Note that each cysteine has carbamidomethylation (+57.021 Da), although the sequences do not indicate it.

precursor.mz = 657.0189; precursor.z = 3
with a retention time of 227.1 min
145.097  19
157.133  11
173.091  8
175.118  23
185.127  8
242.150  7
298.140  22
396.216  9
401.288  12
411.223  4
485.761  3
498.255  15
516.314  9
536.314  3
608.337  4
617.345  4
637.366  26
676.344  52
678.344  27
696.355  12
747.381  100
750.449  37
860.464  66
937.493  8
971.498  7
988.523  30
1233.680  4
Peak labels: 145.097 = a2, 157.133 = int. LA-CO, 173.091 = b2, 175.118 = y1, 185.127 = int. LA, 242.150 = a3, 298.140 = int. PAE, 401.288 = y3, 411.223 = int. PAEL, 485.761 = y8-H2O^2, 498.255 = int. PAELS, 516.314 = y4, 676.344 = y5, 747.381 = y6, 860.464 = y7, 971.498 = y8-NH3, 988.523 = y8
Hits:
  TAPAELSPTLQLACDLIR: 90%
Modified residues: only the fixed ones | Precursor mass error: -0.1 ppm | Share of listed intensity explained: 75% | Cleavages seen: 8 of 17 | From protein: Succinyl-diaminopimelate desuccinylase (dapE, Q88MP5) | Observed mass: 1968.035 Da

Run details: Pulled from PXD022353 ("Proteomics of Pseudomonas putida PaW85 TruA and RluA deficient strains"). This sample is of Pseudomonas putida KT2440 origin. Sample details: strain: PaW85 (KT2440 isogenic); material: whole cells; genotype: truA deletion; medium: M9 glucose + casamino acids; time: mid-log phase. The digest was prepared with trypsin. Instrument for these spectra: LTQ Orbitrap XL.